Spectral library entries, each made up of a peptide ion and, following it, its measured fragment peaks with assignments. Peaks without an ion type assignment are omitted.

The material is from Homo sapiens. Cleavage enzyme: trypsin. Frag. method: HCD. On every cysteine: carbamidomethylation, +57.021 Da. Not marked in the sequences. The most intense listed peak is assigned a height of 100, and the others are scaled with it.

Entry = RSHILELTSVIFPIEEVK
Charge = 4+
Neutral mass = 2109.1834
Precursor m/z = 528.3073
| ProductMz | INTENSITY (%) | Annotation |
| ----- | ----- | ----- |
| 120.082 | 100 | imm(F) |
| 129.103 | 10 | y1-H2O |
| 130.087 | 7 | y1-NH3 |
| 147.114 | 10 | y1 |
| 183.151 | 21 | PI-CO internal |
| 211.146 | 10 | PI internal |
| 215.141 | 3 | LT internal |
| 243.136 | 9 | LE internal |
| 246.183 | 14 | y2 |
| 247.649 | 5 | b4 2+ |
| 259.094 | 7 | EE internal |
| 304.189 | 10 | b5 2+ |
| 340.189 | 12 | PIE internal |
| 349.192 | 3 | y6-NH3 2+ |
| 356.221 | 3 | ILE internal |
| 357.217 | 7 | y3-H2O |
| 357.707 | 26 | y6 2+ |
| 368.711 | 74 | b6 2+ |
| 375.230 | 3 | y3 |
| 381.201 | 12 | b3 |
| 425.254 | 64 | b7 2+ |
| 431.240 | 6 | y7 2+ |
| 466.290 | 7 | a4 |
| 466.774 | 42 | b8-H2O 2+ |
| 469.233 | 29 | PIEE internal |
| 475.778 | 12 | b8 2+ |
| 486.259 | 9 | y4-H2O |
| 494.286 | 23 | b4 |
| 504.268 | 15 | y4 |
| 510.290 | 41 | b9-H2O 2+ |
| 519.294 | 8 | b9 2+ |
| 559.824 | 15 | b10-H2O 2+ |
| 568.300 | 7 | PIEEV internal |
| 607.372 | 20 | b5 |
| 617.360 | 15 | y5 |
| 714.407 | 70 | y6 |
| 736.416 | 33 | b6 |
| 849.500 | 9 | b7 |
| 861.477 | 14 | y7 |
| 1019.573 | 26 | b9-H2O |
| 1136.652 | 8 | b10 |
$$$$
Conf.: 0.99

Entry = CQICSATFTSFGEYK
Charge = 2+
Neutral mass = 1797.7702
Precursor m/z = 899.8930
| ProductMz | INTENSITY (%) | Annotation |
| ----- | ----- | ----- |
| 101.071 | 3 | imm(Q) |
| 102.055 | 2 | imm(E) |
| 120.081 | 14 | imm(F) |
| 129.102 | 8 | y1-H2O |
| 133.043 | 22 | a1 |
| 136.075 | 14 | imm(Y) |
| 147.113 | 6 | y1 |
| 271.085 | 6 | b2-H2O |
| 272.069 | 14 | b2-NH3 |
| 289.096 | 100 | b2 |
| 310.176 | 12 | y2 |
| 374.186 | 6 | a3 |
| 385.152 | 6 | b3-NH3 |
| 402.179 | 33 | b3 |
| 496.239 | 13 | y4 |
| 562.207 | 6 | b4 |
| 643.310 | 13 | y5 |
| 730.337 | 17 | y6 |
| 831.386 | 20 | y7 |
| 890.892 | 2 | prec-H2O 2+ |
| 891.384 | 7 | prec-NH3 2+ |
| 978.459 | 16 | y8 |
| 1079.501 | 24 | y9 |
| 1150.534 | 15 | y10 |
| 1237.569 | 29 | y11 |
| 1379.582 | 2 | y12-H2O |
| 1380.563 | 5 | y12-NH3 |
| 1397.603 | 46 | y12 |
| 1510.681 | 28 | y13 |
$$$$
Conf.: 0.99

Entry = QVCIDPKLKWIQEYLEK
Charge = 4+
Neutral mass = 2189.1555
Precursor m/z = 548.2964
| ProductMz | INTENSITY (%) | Annotation |
| ----- | ----- | ----- |
| 159.090 | 31 | imm(W) |
| 200.139 | 15 | a2 |
| 210.122 | 29 | b2-H2O |
| 228.132 | 11 | b2 |
| 258.144 | 17 | y2-H2O |
| 276.153 | 14 | y2 |
| 339.236 | 14 | PKL internal |
| 370.152 | 33 | b3-H2O |
| 371.139 | 59 | b3-NH3 |
| 389.147 | 46 | CID internal |
| 389.237 | 14 | y3 |
| 525.634 | 52 | y12 3+ |
| 552.298 | 31 | y4 |
| 598.260 | 100 | b5-H2O |
| 681.338 | 42 | y5 |
| 739.417 | 11 | y11 2+ |
| 739.925 | 16 | y11 2+ isotope |
| 787.944 | 43 | y12 2+ |
| 792.375 | 15 | y6-NH3 |
| 809.401 | 45 | y6 |
| 845.466 | 12 | y13 2+ |
| 922.486 | 35 | y7 |
| 1108.556 | 52 | y8 |
$$$$
Conf.: 0.99

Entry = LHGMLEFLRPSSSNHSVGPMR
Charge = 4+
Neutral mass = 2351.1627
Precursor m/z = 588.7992
| ProductMz | INTENSITY (%) | Annotation |
| ----- | ----- | ----- |
| 110.072 | 92 | imm(H) |
| 120.081 | 6 | imm(F) |
| 161.074 | 8 | GM-CO internal |
| 175.119 | 11 | y1 |
| 189.069 | 9 | GM internal |
| 223.155 | 26 | a2 |
| 251.150 | 100 | b2 |
| 308.171 | 9 | b3 |
| 392.200 | 12 | y7 2+ |
| 403.213 | 8 | y3 |
| 460.234 | 43 | y4 |
| 557.951 | 7 | y15 3+ |
| 559.303 | 50 | y5 |
| 560.527 | 64 | y20 4+ |
| 560.778 | 60 | y20 4+ isotope |
| 569.619 | 9 | b15 3+ |
| 584.296 | 21 | prec-H2O 4+ |
| 584.545 | 26 | prec-NH3 4+ |
| 584.795 | 23 | prec-NH3 4+ isotope |
| 598.630 | 10 | b16 3+ |
| 598.965 | 12 | b16 3+ isotope |
| 628.297 | 8 | y12 2+ |
| 638.660 | 13 | y17 3+ |
| 646.335 | 62 | y6 |
| 682.341 | 9 | y18 3+ |
| 701.348 | 93 | y19 3+ |
| 747.035 | 8 | y20 3+ |
| 762.889 | 7 | y14 2+ |
| 785.397 | 24 | b14 2+ |
| 836.424 | 15 | y15 2+ |
| 900.945 | 14 | y16 2+ |
| 901.447 | 17 | y16 2+ isotope |
| 957.487 | 13 | y17 2+ |
$$$$
Conf.: 0.99

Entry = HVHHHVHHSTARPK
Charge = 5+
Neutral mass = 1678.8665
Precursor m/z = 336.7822
| ProductMz | INTENSITY (%) | Annotation |
| ----- | ----- | ----- |
| 110.072 | 100 | imm(H) |
| 129.103 | 4 | y1-H2O |
| 130.087 | 2 | y1-NH3 |
| 187.601 | 2 | b3 2+ |
| 209.140 | 8 | a2 |
| 225.098 | 2 | HS internal |
| 237.135 | 9 | b2 |
| 247.130 | 2 | HH-CO internal |
| 256.130 | 2 | b4 2+ |
| 266.152 | 16 | y7 3+ |
| 275.125 | 4 | HH internal |
| 286.680 | 2 | y5 2+ |
| 324.659 | 4 | b5 2+ |
| 330.195 | 5 | y6 2+ |
| 333.178 | 8 | prec-H2O 5+ |
| 333.380 | 5 | prec-H2O 5+ isotope |
| 333.579 | 4 | prec-H2O 5+ 2nd isotope |
| 356.183 | 25 | b3-H2O |
| 374.194 | 8 | b3 |
| 389.720 | 3 | y7-H2O 2+ |
| 390.548 | 4 | y10 3+ |
| 398.725 | 6 | y7 2+ |
| 400.267 | 2 | y3 |
| 416.225 | 2 | STAR internal |
| 442.723 | 4 | b7 2+ |
| 467.254 | 2 | y8 2+ |
| 471.304 | 7 | y4 |
| 483.258 | 2 | a4 |
| 511.253 | 6 | b4 |
| 572.352 | 5 | y5 |
| 648.312 | 3 | b5 |
| 659.384 | 6 | y6 |
| 719.385 | 2 | a6 |
| 747.381 | 6 | b6 |
$$$$
Conf.: 0.99

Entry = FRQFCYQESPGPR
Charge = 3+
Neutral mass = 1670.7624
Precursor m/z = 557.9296
| ProductMz | INTENSITY (%) | Annotation |
| ----- | ----- | ----- |
| 101.072 | 18 | imm(Q) |
| 102.055 | 6 | imm(E) |
| 120.081 | 39 | imm(F) |
| 133.043 | 19 | imm(C(cam)) |
| 136.076 | 63 | imm(Y) |
| 175.119 | 9 | y1 |
| 213.627 | 19 | y4 2+ |
| 240.098 | 6 | QE-H2O internal |
| 258.108 | 6 | QE internal |
| 272.172 | 5 | y2 |
| 287.150 | 6 | b2-NH3 |
| 292.129 | 10 | YQ internal |
| 304.177 | 7 | b2 |
| 329.193 | 12 | y3 |
| 370.171 | 7 | b5 2+ |
| 376.688 | 8 | y7-H2O 2+ |
| 409.219 | 8 | y4-NH3 |
| 426.246 | 85 | y4 |
| 432.236 | 10 | b3 |
| 451.702 | 5 | b6 2+ |
| 513.278 | 68 | y5 |
| 551.309 | 6 | a4 |
| 579.304 | 34 | b4 |
| 580.253 | 6 | b8 2+ |
| 624.311 | 12 | y6-H2O |
| 642.321 | 100 | y6 |
| 711.340 | 7 | a5 |
| 739.335 | 61 | b5 |
| 752.370 | 5 | y7-H2O |
| 753.352 | 23 | y7-NH3 |
| 770.380 | 34 | y7 |
| 874.404 | 13 | a6 |
| 902.398 | 27 | b6 |
| 916.415 | 5 | y8-NH3 |
| 933.443 | 14 | y8 |
| 1030.456 | 13 | b7 |
| 1159.496 | 7 | b8 |
$$$$
Conf.: 0.99